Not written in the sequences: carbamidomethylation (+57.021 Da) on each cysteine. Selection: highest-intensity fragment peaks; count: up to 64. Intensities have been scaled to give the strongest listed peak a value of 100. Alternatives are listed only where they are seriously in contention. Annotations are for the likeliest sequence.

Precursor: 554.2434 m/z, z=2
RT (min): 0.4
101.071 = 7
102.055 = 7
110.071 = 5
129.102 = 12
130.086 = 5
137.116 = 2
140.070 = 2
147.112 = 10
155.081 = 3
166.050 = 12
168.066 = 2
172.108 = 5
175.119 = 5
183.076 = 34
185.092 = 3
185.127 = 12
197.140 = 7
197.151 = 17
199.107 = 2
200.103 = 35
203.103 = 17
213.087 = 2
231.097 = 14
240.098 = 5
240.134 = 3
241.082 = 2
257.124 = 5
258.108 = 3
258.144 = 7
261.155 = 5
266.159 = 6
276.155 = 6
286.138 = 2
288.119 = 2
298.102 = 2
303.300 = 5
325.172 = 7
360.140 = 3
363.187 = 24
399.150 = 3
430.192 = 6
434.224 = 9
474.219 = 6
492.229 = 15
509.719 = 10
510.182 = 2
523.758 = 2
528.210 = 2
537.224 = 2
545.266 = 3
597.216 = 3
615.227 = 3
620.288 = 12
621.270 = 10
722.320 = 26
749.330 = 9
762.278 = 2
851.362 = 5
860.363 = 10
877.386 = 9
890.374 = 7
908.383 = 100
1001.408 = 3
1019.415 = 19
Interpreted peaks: 147.112 = y1 +K | 276.155 = y2 +E | 363.187 = y3 +S | 492.229 = y4 +E | 621.270 = y5 +E | 722.320 = y6 +T | 851.362 = y7 +E | 908.383 = y8 +G | 200.103 = b2 +AQ | 257.124 = b3 +G | 129.102 = y1-H2O | 130.086 = y1-NH3 | 258.144 = y2-H2O | 474.219 = y4-H2O | 890.374 = y8-H2O | 1019.415 = y9-NH3 | 509.719 = y9-H2O²⁺ | 183.076 = b2-NH3 | 240.098 = b3-NH3 | 172.108 = a2 | 203.103 = int ET-CO | 213.087 = int ET-H2O | 231.097 = int ET | 288.119 = int GET | 360.140 = int ETE | 101.071 = imm(Q) | 102.055 = imm(E)
Proposed peptide: AQGETEESEK
Match confidence: 99%
Modifications: none | Molecular formula: C43H70N12O22 | Precursor error: -0.5 ppm | Source protein: Mediator of RNA polymerase II transcription subunit 1 (MED1, Q15648) | Organism: Homo sapiens | Order taken from the database: A1-Q2

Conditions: Organism(s): Homo sapiens. Sample details: strain: HEK293; material: cells; extract: total proteome; method: SILAC labelling; fraction: 03. Digestion protease: trypsin. MS/MS fragmentation: HCD.